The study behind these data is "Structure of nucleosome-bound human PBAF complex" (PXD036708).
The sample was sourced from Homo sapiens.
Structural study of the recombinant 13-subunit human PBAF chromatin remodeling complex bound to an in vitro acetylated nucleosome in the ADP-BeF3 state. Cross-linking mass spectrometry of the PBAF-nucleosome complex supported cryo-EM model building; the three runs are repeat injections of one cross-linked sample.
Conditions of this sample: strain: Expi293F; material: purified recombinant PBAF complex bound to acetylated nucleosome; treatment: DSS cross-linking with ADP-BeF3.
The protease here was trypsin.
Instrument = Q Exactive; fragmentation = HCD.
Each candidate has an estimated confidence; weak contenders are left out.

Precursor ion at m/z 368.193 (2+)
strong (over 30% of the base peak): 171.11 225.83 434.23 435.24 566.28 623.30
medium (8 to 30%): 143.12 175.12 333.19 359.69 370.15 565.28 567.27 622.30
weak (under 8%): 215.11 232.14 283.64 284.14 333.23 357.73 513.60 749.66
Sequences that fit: {"LGMTTGR": 0.99}
Mods: none | Molecular formula: C29H54N10O10S | Monoisotopic mass: 734.3745 Da | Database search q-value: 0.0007 | From protein: Bromodomain-containing protein 7 (BRD7, Q9NPI1) | Organism: Homo sapiens | Neutral mass: 734.371 Da | Order not fixed by the main ion series: none
Peak annotations: y1 175.12, y2 232.14, y3 333.19, y4 434.23, y5 565.28, y6 622.30, b2 171.11, y2-NH3 215.11, b3-H2O 284.14, a2 143.12